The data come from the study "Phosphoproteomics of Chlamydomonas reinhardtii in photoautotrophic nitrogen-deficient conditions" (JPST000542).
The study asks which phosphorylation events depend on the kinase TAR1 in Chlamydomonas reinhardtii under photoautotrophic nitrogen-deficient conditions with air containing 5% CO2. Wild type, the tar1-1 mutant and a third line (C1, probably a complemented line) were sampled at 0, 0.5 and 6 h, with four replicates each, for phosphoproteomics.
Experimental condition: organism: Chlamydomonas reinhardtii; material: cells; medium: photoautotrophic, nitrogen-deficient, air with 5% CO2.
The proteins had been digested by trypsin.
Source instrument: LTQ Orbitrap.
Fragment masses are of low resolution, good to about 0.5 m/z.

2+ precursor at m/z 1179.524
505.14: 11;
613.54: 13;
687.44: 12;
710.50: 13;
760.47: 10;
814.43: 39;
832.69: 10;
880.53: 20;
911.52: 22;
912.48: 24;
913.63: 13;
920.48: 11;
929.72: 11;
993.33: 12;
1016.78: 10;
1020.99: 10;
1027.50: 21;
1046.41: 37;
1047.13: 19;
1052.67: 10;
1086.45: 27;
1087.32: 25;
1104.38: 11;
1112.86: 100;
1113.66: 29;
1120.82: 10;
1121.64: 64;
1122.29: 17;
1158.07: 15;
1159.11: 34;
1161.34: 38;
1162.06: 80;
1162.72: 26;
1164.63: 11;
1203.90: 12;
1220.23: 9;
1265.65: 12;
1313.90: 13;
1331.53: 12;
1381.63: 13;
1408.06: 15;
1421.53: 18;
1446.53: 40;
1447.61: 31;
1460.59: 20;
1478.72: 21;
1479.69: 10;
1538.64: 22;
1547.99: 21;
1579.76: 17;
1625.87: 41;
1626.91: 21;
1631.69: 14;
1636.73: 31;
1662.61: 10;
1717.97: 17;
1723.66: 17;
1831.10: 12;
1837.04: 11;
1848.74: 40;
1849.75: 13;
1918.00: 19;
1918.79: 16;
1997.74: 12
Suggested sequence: APPAANLSGTGSC(+57.02)FDTTSLS(+79.97)PAR (confidence 0.90) or APPAANLSGTGSC(+57.02)FDTTS(+79.97)LSPAR (confidence 0.05)
Too few site-determining ions to place the modification firmly.
Calculated monoisotopic mass: 2357.0359 Da
Backbone bonds with an ion: 10 of 22
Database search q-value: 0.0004
Order not fixed by the main ion series: A1-P3, A4-L7, S12-F14, S18-L19, S20-R23
Peak labels for the first candidate:
| m/z | ion |
|---|---|
| 710.50 | y6 |
| 912.48 | y8 |
| 1027.50 | y9 |
| 1421.53 | y12 |
| 1478.72 | y13 |
| 1579.76 | y14 |
| 1636.73 | y15 |
| 1723.66 | y16 |
| 1047.13 | y20 2+ |
| 880.53 | b10 |
| 1331.53 | b14 |
| 1446.53 | b15 |
| 1848.74 | b19 |
| 814.43 | y8-H3PO4 |
| 1625.87 | y16-H3PO4 |
| 920.48 | b11-NH3 |
| 1631.69 | b17-NH3 |
| 1918.00 | b20-H3PO4 |
| 913.63 | y8 isotope |
| 1447.61 | b15 isotope |
| 1479.69 | y13 isotope |
| 1626.91 | y16-H3PO4 isotope |
| 1849.75 | b19 isotope |